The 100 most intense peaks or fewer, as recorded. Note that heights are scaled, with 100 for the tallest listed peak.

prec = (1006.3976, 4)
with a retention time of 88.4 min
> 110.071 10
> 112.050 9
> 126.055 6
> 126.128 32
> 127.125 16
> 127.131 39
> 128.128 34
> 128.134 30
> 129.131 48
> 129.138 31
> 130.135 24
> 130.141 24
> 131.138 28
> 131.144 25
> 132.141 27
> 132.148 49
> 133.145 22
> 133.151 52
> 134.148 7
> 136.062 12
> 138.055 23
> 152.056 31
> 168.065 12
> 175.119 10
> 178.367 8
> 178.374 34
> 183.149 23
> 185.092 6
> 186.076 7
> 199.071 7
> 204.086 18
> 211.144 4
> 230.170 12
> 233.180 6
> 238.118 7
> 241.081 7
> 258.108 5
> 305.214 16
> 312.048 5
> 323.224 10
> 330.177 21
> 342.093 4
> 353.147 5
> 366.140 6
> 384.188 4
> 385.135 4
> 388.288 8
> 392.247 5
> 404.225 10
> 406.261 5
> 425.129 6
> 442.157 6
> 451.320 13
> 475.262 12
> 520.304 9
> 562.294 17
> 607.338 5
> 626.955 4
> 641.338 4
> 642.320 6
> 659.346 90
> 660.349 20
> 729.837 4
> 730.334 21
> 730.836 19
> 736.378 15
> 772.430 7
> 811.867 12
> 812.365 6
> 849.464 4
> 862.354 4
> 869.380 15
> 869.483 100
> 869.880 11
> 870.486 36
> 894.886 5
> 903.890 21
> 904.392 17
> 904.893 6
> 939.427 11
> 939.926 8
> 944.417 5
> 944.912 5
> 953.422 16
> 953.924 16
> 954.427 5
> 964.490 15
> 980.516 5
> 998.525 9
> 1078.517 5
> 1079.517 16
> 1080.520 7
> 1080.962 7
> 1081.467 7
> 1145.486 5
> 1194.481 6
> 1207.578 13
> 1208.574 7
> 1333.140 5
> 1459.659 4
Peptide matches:
  (tmtpro)-SQSELDDQHDYDS(ph)VAS(ph)DEDT(ph)DQEPLPSAGATR 0.98
PTMs: a TMTpro tag on the N-terminus, phosphorylation on S13, phosphorylation on S16 and phosphorylation on T20
Calculated monoisotopic mass: 4021.5625 Da
Precursor error: -0.3 ppm
Share of listed intensity explained: 77%
Source protein: ARF GTPase-activating protein GIT1 (Git1, Q68FF6)
Location: 382-413
Species: Mus musculus
Order not shown by the fragments: H9-D10, S13-Q22, G29-T31
Interpreted peaks:
* 175.119 = y1+
* 404.225 = y4+
* 475.262 = y5+
* 562.294 = y6+
* 659.346 = y7+
* 330.177 = y7++
* 772.430 = y8+
* 869.483 = y9+
* 998.525 = y10+
* 392.247 = b1+
* 520.304 = b2+
* 607.338 = b3+
* 736.378 = b4+
* 849.464 = b5+
* 964.490 = b6+
* 1079.517 = b7+
* 1207.578 = b8+
* 1459.659 = b10+
* 730.334 = b10++
* 811.867 = b11++
* 869.380 = b12++
* 641.338 = y7-H2O+
* 642.320 = y7-NH3+
* 980.516 = y10-H2O+
* 903.890 = b13-H3PO4++
* 953.422 = b14-H3PO4++
* 1194.481 = b18-H3PO4++
* 183.149 = int PL-CO
* 185.092 = int PS
* 211.144 = int PL
* 258.108 = int QE
* 384.188 = int PSAGA
* 110.071 = imm. H
* 305.214 = whole tag
* 126.128 = reporter ion
* 127.125 = reporter ion
* 127.131 = reporter ion
* 128.128 = reporter ion
* 128.134 = reporter ion
* 129.131 = reporter ion
* 129.138 = reporter ion
* 130.135 = reporter ion
* 130.141 = reporter ion
* 131.138 = reporter ion
* 131.144 = reporter ion
* 132.141 = reporter ion
* 132.148 = reporter ion
* 133.145 = reporter ion
* 133.151 = reporter ion
* 134.148 = reporter ion
* 660.349 = y7+ isotope
* 730.836 = b10++ isotope
* 812.365 = b11++ isotope
* 869.880 = b12++ isotope
* 870.486 = y9+ isotope
* 904.392 = b13-H3PO4++ isotope
* 904.893 = b13-H3PO4++ 2nd isotope
* 953.924 = b14-H3PO4++ isotope
* 954.427 = b14-H3PO4++ 2nd isotope
* 1080.520 = b7+ isotope
* 1208.574 = b8+ isotope

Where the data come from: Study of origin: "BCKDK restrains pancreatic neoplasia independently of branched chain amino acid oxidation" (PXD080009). Taxon: Mus musculus. Recorded for this sample: material: pancreas tissue; extract: phosphopeptide enrichment (Fe-NTA). Protease: trypsin. Measured on Orbitrap Fusion Lumos (HCD).